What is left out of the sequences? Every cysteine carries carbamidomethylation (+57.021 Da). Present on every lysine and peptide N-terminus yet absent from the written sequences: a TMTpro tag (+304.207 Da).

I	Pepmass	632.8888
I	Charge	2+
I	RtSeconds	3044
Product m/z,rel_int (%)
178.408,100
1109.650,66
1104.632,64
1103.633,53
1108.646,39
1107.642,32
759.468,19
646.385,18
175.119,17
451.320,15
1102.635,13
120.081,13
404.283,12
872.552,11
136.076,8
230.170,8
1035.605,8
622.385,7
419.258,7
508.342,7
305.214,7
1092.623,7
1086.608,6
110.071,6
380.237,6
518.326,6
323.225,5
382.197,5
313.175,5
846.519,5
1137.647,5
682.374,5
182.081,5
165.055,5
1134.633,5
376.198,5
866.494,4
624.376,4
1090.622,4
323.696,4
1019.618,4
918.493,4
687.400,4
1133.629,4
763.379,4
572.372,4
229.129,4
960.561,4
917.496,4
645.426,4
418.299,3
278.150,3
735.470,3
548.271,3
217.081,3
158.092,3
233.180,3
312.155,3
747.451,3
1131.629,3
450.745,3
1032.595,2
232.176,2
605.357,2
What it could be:
1. NVQLLFAR (99%)
Molecular formula: C52[13C]7H98N14[15N]2O14
Calculated monoisotopic mass: 1263.7624 Da
Intensity explained: 18%
Backbone bonds with an ion: 7 of 7
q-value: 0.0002
From protein: Intermembrane lipid transfer protein VPS13C (VPS13C, Q709C8)
Position in protein: 755-762
Species: Homo sapiens
Observed mass: 1263.763 Da
Residues whose order the peaks leave open: none
Peak annotations: y1+ at 175.119; y6+ at 747.451; y7+ at 846.519; b1+ at 419.258; b2+ at 518.326; b3+ at 646.385; b4+ at 759.468; b5+ at 872.552; b6+ at 1019.618; y1-NH3+ at 158.092; y2-NH3+ at 229.129; y3-NH3+ at 376.198; p-NH3++ at 624.376; F immonium at 120.081; cleaved tag at 305.214

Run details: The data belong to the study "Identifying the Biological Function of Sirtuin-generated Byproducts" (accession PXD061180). organism=Homo sapiens. Proteins were subjected to digestion with trypsin. Note that the data were acquired on Orbitrap Fusion Lumos with HCD fragmentation.